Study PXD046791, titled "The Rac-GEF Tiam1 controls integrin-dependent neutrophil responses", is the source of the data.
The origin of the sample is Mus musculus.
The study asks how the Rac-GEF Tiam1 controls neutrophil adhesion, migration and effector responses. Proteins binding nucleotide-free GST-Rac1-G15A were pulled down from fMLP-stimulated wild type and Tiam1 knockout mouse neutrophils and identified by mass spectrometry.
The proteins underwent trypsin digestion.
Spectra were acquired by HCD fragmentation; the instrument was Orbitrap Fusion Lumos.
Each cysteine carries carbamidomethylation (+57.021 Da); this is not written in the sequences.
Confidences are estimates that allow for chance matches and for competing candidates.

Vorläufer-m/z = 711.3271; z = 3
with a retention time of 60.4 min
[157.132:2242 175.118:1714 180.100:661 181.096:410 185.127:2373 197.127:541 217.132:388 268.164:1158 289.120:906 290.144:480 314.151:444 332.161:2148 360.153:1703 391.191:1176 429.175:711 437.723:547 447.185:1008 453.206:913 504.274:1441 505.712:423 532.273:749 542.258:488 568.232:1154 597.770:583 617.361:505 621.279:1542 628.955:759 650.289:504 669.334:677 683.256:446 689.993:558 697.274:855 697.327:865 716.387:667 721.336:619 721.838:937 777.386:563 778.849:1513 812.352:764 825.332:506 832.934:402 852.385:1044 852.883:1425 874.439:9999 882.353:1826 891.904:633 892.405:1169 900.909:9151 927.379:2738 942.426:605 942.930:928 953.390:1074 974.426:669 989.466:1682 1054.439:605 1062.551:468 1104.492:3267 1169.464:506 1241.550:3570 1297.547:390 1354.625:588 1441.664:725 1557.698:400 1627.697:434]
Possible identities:
#1 ALM[Oxidation]PFDSLHDDPCLLTN[Deamidated]R: high, 99%
Modifications: oxidation on M3 and deamidation on N17
Mass error: -5.6 ppm
Bond coverage: 16 of 17
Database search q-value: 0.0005
Source protein: Myeloperoxidase (Mpo, P11247)
Organism: Mus musculus
Neutral mass: 2130.959 Da
Residues the ladder does not order: A1-L2
Annotation:
[157.132:2242[a2+] 175.118:1714[y1+] 180.100:661[n/a] 181.096:410[n/a] 185.127:2373[b2+] 197.127:541[n/a] 217.132:388[n/a] 268.164:1158[b3-CH4SO+] 289.120:906[n/a] 290.144:480[y2+] 314.151:444[b3-H2O+] 332.161:2148[b3+] 360.153:1703[int. PFD] 391.191:1176[y3+] 429.175:711[n/a] 437.723:547[y7++] 447.185:1008[int. PFDS] 453.206:913[int. DSLH] 504.274:1441[y4+] 505.712:423[n/a] 532.273:749[n/a] 542.258:488[n/a] 568.232:1154[n/a] 597.770:583[n/a] 617.361:505[y5+] 621.279:1542[y10++] 628.955:759[n/a] 650.289:504[n/a] 669.334:677[n/a] 683.256:446[n/a] 689.993:558[precursor-CH4SO+++] 697.274:855[n/a] 697.327:865[int. PFDSLH] 716.387:667[n/a] 721.336:619[y12++] 721.838:937[y12++ isotope] 777.386:563[y6+] 778.849:1513[y13++] 812.352:764[n/a] 825.332:506[n/a] 832.934:402[n/a] 852.385:1044[y14++] 852.883:1425[y14++ isotope] 874.439:9999[y7+] 882.353:1826[n/a] 891.904:633[y15-H2O++] 892.405:1169[y15-H2O++ isotope] 900.909:9151[y15++] 927.379:2738[n/a] 942.426:605[y16-CH4SO++] 942.930:928[y16-CH4SO++ isotope] 953.390:1074[n/a] 974.426:669[y16++] 989.466:1682[y8+] 1054.439:605[n/a] 1062.551:468[n/a] 1104.492:3267[y9+] 1169.464:506[n/a] 1241.550:3570[y10+] 1297.547:390[n/a] 1354.625:588[y11+] 1441.664:725[y12+] 1557.698:400[n/a] 1627.697:434[n/a]]